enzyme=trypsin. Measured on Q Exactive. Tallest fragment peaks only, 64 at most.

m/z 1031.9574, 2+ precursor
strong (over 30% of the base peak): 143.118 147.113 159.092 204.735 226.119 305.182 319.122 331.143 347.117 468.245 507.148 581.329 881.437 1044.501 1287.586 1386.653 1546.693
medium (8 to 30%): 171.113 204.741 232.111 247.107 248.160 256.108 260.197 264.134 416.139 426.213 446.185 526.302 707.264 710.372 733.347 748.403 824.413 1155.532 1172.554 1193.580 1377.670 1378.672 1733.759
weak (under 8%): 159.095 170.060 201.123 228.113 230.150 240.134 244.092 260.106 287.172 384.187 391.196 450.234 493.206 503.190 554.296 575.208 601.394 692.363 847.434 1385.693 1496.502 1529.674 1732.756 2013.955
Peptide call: GIC(+57.02)WC(+57.02)VDQYGNELYGTK, probability 0.99
Formula: C90H131N23O29S2
Error: +3.8 ppm
Intensity explained: 73%
Bonds covered: 15 of 16
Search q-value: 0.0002
Residues the ladder does not order: G1-I2
Explained peaks: y(1) at 147.11 | y(2) at 248.16 | y(3) at 305.18 | y(4) at 468.25 | y(5) at 581.33 | y(6) at 710.37 | y(7) at 824.41 | y(8) at 881.44 | y(9) at 1044.50 | y(10) at 1172.55 | y(11) at 1287.59 | y(12) at 1386.65 | y(13) at 1546.69 | y(14) at 1732.76 | b(2) at 171.11 | b(3) at 331.14 | y(2)-H2O at 230.15 | y(3)-H2O at 287.17 | y(4)-H2O at 450.23 | y(6)-H2O at 692.36 | y(10)-NH3 at 1155.53 | a(2) at 143.12 | internal-C(+57.02)V-CO at 232.11 | internal-DQ at 244.09 | internal-C(+57.02)V at 260.11 | internal-C(+57.02)W-CO at 319.12 | internal-C(+57.02)W at 347.12 | internal-WC(+57.02)V at 446.19 | internal-C(+57.02)VDQ at 503.19 | internal-C(+57.02)WC(+57.02) at 507.15 | W immonium at 159.09 | y(14) isotope at 1733.76